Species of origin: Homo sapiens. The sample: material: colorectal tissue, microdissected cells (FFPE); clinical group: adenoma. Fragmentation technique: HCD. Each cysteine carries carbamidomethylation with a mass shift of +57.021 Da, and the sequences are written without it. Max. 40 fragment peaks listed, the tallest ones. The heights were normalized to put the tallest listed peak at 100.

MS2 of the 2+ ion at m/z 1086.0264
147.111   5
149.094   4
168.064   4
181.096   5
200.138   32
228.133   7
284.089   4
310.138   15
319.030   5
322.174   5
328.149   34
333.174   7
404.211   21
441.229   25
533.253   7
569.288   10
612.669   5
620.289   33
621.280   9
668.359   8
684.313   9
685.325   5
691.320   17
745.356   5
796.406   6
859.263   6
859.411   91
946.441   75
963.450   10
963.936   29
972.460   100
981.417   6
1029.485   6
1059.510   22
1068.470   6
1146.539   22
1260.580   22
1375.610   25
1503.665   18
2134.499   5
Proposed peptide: NLPTELQDNSLSPAASEAGEK 99%
PTMs: none | Chemical formula: C90H147N25O37 | Calculated mass: 2170.0390 Da | Error: -0.3 ppm | Matched intensity: 89% | From protein: Lipopolysaccharide-responsive and beige-like anchor protein (LRBA, P50851) | Measured neutral mass: 2170.038 Da
Identified fragments: y1 147.111, y3 333.174, y4 404.211, y5 533.253, y6 620.289, y7 691.320, y9 859.411, y10 946.441, y11 1059.510, y12 1146.539, y13 1260.580, y14 1375.610, y15 1503.665, y19 2+ 972.460, b2 228.133, b6 668.359, b7 796.406, y19-H2O 2+ 963.450, y19-NH3 2+ 963.936, a2 200.138, int(PTE-H2O) 310.138, int(PTE) 328.149, int(LPTE) 441.229, int(PTELQ) 569.288, int(PTELQD) 684.313